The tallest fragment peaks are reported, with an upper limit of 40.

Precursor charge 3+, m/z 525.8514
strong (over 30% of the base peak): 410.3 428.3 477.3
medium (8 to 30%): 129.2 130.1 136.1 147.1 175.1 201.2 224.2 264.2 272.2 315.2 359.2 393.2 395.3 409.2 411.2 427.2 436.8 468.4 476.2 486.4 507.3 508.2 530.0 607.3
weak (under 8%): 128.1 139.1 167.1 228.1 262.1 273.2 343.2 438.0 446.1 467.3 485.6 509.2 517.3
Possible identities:
1. S[+79.9663]PGSVS[+79.9663]THHS[+79.9663]SPR, 0.30
2. S[+79.9663]PGSVS[+79.9663]THHSS[+79.9663]PR, 0.25
3. S[+79.9663]PGSVST[+79.9663]HHS[+79.9663]SPR, 0.20
4. S[+79.9663]PGSVST[+79.9663]HHSS[+79.9663]PR, 0.15
5. none of these, 0.10
Too few site-determining ions to place the modification firmly.
Protein match: Membrane-associated guanylate kinase, WW and PDZ domain-containing protein 2 (Magi2, Q9WVQ1)
Protein's organism: Mus musculus
Measured neutral mass: 1574.532 Da
Identified fragments for the leading candidate:
175.1 y1 +R
272.2 y2 +P
359.2 y3 +S
409.2 b4
508.2 b5 +V
428.3 y4-98
485.6 y8-98(2+)
607.3 y11-98(2+)
167.1 b2-98
224.2 b3-98
410.3 b5-98
411.2 b5-98 13C

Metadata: Sample from Mus musculus. The instrument used was Orbitrap Fusion Lumos. MS2 resolution: low (0.5 m/z tolerance).